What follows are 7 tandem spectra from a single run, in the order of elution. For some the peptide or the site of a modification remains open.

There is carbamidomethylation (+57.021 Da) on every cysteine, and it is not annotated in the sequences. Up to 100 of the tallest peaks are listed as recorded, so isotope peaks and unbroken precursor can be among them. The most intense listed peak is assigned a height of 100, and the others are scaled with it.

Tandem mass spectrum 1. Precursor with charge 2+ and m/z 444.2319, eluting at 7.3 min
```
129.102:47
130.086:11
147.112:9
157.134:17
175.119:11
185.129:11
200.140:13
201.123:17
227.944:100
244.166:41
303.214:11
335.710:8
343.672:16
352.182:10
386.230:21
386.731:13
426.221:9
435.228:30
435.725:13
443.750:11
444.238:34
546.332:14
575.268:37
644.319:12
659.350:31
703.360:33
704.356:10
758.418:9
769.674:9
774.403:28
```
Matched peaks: no ion series assigned
Best candidate: no confident match

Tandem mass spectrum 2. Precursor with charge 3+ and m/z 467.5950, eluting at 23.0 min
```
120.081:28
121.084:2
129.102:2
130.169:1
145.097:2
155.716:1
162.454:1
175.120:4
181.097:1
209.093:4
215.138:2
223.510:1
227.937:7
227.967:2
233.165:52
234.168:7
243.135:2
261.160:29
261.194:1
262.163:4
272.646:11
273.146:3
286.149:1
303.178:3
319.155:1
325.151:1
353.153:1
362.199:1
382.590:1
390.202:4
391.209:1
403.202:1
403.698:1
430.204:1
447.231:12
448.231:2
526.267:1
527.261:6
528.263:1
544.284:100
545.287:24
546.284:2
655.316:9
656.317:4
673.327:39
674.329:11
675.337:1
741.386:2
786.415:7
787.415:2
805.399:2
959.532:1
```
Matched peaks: no ion series assigned
Best candidate: unassigned

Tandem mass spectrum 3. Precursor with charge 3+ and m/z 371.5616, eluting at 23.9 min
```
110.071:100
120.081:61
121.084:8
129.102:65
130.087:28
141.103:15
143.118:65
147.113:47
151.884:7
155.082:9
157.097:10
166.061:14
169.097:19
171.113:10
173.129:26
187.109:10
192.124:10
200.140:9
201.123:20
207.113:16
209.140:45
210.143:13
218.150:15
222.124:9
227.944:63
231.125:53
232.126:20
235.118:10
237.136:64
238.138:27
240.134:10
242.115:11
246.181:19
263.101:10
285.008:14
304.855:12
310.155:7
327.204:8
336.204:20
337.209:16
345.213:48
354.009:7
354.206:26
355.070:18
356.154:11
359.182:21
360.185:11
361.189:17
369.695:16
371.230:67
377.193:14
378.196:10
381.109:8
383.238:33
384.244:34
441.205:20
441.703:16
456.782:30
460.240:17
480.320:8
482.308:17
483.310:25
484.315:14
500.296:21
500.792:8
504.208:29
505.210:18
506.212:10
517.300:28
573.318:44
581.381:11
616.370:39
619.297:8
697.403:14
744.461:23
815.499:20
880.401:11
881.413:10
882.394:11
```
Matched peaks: 129.102 is y1-H2O, 147.113 is y1, 616.370 is y6, 456.782 is y9++, 517.300 is y5, 130.087 is y1-NH3, 173.129 is a2, 744.461 is y7, 500.296 is y10++, 201.123 is b2, 815.499 is y8, 218.150 is y2, 304.855 is y9+++, 200.140 is y2-H2O
Best candidate: ISPAKVAEVAK - firm
Order not fixed by the main ion series: A7-V9

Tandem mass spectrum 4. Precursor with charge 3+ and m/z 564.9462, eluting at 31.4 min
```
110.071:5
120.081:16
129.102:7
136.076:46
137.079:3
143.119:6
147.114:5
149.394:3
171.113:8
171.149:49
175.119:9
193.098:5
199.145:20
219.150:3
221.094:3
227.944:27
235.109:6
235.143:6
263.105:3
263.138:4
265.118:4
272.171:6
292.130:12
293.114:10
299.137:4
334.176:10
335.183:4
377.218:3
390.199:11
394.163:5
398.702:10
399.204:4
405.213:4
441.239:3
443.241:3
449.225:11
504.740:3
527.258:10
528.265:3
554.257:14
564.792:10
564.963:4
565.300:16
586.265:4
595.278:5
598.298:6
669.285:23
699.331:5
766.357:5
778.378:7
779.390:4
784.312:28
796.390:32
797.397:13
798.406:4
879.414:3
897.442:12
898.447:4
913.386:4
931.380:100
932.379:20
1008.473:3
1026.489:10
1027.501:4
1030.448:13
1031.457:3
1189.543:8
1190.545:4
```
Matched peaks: no ion series assigned
Best candidate: unknown
Some peaks fit a peptide that may have been co-isolated: VVFDDTYDR (2+), giving 175.119 is y1, 199.145 is b2, 554.257 is y4, 669.285 is y5, 784.312 is y6, 931.380 is y7, 1030.448 is y8

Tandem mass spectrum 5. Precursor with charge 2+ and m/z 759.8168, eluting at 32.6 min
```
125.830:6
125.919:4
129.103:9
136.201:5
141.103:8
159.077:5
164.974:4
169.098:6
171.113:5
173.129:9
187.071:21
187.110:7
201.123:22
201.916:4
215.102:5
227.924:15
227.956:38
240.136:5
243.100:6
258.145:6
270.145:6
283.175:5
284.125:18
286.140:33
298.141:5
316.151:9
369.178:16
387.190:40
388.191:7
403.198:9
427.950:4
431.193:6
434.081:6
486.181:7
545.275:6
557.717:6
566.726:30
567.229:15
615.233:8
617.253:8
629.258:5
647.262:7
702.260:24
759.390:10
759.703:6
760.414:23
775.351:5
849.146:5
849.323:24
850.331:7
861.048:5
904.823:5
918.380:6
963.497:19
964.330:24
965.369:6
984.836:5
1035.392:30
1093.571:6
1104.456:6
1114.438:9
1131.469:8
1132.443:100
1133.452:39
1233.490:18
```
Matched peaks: no ion series assigned
Best candidate: no reliable match

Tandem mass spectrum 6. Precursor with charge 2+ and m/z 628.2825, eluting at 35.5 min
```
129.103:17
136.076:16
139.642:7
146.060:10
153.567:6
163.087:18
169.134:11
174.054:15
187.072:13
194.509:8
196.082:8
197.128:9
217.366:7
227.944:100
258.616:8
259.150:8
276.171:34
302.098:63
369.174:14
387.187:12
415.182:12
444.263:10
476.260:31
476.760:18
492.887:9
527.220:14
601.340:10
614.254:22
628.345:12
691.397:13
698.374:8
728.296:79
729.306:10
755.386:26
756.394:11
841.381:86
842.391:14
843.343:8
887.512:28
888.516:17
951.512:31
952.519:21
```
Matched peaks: no ion series assigned
Best candidate: unknown

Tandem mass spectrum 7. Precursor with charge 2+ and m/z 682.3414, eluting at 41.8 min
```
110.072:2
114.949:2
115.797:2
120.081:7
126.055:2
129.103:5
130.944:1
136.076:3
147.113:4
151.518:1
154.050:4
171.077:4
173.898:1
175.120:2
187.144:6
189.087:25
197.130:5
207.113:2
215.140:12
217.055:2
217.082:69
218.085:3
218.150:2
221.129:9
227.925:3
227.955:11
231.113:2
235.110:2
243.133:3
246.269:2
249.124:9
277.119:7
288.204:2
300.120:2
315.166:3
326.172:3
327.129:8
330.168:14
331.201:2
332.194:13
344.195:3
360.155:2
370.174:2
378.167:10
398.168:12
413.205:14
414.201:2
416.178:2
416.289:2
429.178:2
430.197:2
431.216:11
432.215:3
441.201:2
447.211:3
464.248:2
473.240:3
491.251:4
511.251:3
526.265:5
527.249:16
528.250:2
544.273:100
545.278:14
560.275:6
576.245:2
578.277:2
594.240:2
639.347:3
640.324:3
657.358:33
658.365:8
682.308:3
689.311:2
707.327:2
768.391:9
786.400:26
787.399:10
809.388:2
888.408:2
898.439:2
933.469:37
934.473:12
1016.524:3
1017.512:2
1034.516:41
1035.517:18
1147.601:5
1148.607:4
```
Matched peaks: no ion series assigned
Best candidate: no peptide assigned

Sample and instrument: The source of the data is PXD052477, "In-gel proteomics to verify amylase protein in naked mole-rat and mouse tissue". Organisms in this study: Mus musculus and Heterocephalus glaber. Sample conditions: extract: in-gel tryptic digest. The protease here was trypsin. MS2 spectra: HCD, acquired on Orbitrap Exploris 480.